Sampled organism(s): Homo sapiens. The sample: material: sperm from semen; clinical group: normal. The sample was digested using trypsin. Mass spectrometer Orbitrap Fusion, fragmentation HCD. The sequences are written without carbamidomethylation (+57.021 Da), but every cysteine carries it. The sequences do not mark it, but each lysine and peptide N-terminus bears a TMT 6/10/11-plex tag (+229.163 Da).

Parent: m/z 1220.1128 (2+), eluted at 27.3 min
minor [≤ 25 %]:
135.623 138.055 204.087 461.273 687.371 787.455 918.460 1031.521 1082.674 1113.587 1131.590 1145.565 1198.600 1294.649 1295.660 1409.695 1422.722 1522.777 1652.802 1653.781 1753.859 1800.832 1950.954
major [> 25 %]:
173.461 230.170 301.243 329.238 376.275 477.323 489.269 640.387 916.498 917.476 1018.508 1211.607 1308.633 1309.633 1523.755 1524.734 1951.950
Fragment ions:
ion	m/z
tag ion	230.170
b2	489.269
b1	329.238
y2	477.323
y1	376.275
y8 M+1	1309.633
a1	301.243
precursor-17^2+	1211.607
y5	916.498
y3	640.387
y8	1308.633
b7	1018.508
y4	787.455
a2	461.273
b8	1131.590
y7	1145.565
y6	1031.521
b4	687.371
y14	1950.954
b8-18	1113.587
b9	1294.649
Plausible peptides:
  VCPTTETIYNDEFYTK, confident
PTMs: only the fixed ones | Calculated mass: 2438.2081 Da | Precursor neutral mass: 2438.211 Da | Stretches of unproven order: P3-T4, T5-T7